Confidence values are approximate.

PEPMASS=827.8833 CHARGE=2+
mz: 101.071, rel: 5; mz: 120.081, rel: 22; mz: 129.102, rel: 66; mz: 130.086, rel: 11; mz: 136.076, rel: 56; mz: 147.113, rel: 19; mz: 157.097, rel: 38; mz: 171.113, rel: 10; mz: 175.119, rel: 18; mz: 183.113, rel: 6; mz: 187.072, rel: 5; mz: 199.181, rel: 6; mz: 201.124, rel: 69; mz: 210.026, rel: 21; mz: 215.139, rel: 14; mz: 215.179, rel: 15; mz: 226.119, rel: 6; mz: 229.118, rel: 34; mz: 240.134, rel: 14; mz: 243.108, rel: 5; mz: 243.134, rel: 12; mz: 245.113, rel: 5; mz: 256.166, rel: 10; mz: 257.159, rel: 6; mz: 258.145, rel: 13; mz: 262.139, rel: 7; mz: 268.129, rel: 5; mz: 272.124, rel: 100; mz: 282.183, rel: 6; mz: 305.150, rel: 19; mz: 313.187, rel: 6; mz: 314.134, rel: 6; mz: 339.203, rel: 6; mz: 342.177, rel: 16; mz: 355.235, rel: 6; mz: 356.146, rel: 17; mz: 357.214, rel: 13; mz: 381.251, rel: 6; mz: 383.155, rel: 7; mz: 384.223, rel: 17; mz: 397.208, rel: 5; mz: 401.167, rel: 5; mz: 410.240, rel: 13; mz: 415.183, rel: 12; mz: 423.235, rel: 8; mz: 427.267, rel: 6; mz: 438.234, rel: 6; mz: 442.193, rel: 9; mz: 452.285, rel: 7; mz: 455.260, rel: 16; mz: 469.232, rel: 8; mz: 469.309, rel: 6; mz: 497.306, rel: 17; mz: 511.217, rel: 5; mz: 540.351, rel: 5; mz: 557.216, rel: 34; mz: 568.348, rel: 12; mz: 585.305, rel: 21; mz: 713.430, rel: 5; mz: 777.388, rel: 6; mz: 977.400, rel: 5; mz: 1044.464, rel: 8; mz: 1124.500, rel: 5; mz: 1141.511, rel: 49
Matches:
#1 GVDLEPTDQDFYQK (highly likely, 95%)
Molecular formula: C73H107N17O27; Precursor mass error: -0.1 ppm; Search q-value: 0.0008; Protein match: G protein-coupled receptor kinase 6 (Grk6, O70293); Position in protein: 488-501; Species: Mus musculus; Precursor neutral mass: 1653.752 Da
Matched peaks:
101.071 → imm. Q
120.081 → imm. F
129.102 → a2
130.086 → y1-NH3
136.076 → imm. Y
147.113 → y1
157.097 → b2
201.124 → internal-DL-CO
215.139 → internal-LE-CO
229.118 → internal-DL
243.134 → internal-LE
257.159 → y2-H2O
258.145 → y2-NH3
272.124 → b3
314.134 → internal-PTD
438.234 → y3
442.193 → internal-PTDQ
585.305 → y4
1044.464 → y8
1124.500 → y9-NH3
1141.511 → y9

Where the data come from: Source species: Mus musculus. Proteins were cut into peptides with trypsin. Spectra were acquired on Q Exactive HF.